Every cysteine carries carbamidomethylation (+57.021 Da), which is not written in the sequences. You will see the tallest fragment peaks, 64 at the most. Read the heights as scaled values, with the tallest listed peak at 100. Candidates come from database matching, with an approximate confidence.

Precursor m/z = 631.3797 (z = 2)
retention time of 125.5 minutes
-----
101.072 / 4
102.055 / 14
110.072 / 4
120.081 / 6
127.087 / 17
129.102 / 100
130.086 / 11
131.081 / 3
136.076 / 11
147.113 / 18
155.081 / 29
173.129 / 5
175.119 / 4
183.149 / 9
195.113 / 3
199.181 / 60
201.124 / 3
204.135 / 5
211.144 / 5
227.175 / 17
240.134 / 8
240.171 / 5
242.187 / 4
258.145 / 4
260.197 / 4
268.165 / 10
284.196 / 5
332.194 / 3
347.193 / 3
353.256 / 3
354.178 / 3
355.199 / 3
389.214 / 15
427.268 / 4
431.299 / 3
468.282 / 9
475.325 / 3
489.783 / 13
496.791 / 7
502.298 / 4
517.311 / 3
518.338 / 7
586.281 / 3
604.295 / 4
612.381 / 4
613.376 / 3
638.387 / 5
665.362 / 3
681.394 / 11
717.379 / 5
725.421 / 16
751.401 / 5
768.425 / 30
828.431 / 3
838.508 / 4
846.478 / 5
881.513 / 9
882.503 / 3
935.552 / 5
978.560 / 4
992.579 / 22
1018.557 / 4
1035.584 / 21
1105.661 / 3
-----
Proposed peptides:
  [Carbamyl]-ILGPLSYSKIK 0.95
Formula: C59H100N14O16
Calculated mass: 1260.7442 Da
Error: +0.5 ppm
Source protein: Lumican (LUM, P51884)
Protein positions: 297-307
Protein's organism: Homo sapiens
Labelled peaks: 147.113 = y1, 260.197 = y2, 475.325 = y4, 638.387 = y5, 725.421 = y6, 838.508 = y7, 935.552 = y8, 468.282 = y8++, 992.579 = y9, 496.791 = y9++, 1105.661 = y10, 130.086 = y1-NH3, 129.102 = a1, 242.187 = a2, 268.165 = internal LGP, 355.199 = internal GPLS, 136.076 = Imm-Y

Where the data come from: Source organism: Homo sapiens. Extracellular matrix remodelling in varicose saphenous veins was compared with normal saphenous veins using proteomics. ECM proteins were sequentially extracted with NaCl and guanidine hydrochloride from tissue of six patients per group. Recorded for this sample: material: saphenous vein tissue; clinical group: normal saphenous vein; extract: 4 M guanidine hydrochloride extract. Proteins were proteolysed with trypsin. Dissociation method: HCD.